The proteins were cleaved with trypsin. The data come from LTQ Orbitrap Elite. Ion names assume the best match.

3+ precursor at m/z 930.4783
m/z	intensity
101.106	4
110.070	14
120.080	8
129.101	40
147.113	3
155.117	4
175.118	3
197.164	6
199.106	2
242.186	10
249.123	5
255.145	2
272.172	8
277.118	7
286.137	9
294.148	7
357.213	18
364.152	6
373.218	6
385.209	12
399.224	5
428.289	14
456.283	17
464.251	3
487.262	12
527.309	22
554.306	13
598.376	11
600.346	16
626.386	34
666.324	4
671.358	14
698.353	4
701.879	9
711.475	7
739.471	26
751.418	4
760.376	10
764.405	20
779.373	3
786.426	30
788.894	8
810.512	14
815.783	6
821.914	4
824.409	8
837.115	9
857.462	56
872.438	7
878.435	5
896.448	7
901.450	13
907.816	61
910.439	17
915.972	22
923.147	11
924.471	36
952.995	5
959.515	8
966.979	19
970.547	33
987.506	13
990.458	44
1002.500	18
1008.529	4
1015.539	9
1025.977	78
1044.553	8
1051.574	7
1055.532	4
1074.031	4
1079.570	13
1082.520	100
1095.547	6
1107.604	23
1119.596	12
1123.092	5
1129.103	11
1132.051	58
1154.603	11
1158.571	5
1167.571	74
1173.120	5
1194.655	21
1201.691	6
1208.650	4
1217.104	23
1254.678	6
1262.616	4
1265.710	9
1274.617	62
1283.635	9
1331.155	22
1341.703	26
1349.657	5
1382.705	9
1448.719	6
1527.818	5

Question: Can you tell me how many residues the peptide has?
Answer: 25 amino acid residues.

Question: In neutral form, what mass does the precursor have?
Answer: The calculation (m/z − 1.00728) × 3 returns 2788.413 Da.

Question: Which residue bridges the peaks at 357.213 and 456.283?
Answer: That is a gap of 99.070, so it matches valine (V) (residue mass 99.068).

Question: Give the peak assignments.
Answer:
y1 +R 175.12
y2 +P 272.17
y3 +T 373.22
y4 +N 487.26
y5 +I 600.35
y6 +W 786.43
y7 +A 857.46
y8 +L 970.55
y9 +H 1107.60
y9++ 554.31
y11 +FS 1341.70
y11++ 671.36
y13 +SV 1527.82
y13++ 764.41
y14++ +D 821.91
y15++ +T 872.44
y17++ +C(mmts)S 990.46
y18++ +A 1025.98
y19++ +L 1082.52
y20++ +V 1132.05
y21++ +A 1167.57
y22++ +V 1217.10
y23++ +D 1274.62
y24++ +I 1331.16
b2 +KI 242.19
b3 +D 357.21
b4 +V 456.28
b6 +AV 626.39
b7 +L 739.47
b8 +A 810.51
b9 +C(mmts) 959.52
b12 +STD 1262.62
b13 +S 1349.66
b14 +V 1448.72
b17++ +FSH 910.44
b18++ +L 966.98
b19++ +A 1002.50
b20++ +W 1095.55
y2-NH3 255.15
y21-H2O++ 1158.57
b13-H2O++ 666.32
a1 101.11
a4 428.29
a7 711.48
prec-H2O+++ 924.47
TP internal 199.11
DVAV internal 385.21
IDVA internal 399.22
imm H 110.07
imm F 120.08

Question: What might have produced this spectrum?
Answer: KIDVAVLAC(mmts)STDSVFSHLAWINTPR, probability 99%

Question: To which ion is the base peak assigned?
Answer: The ion observed at m/z 1082.520 is y19++. It represents the last 19 residues (LACSTDSVFSHLAWINTPR), charge 2+.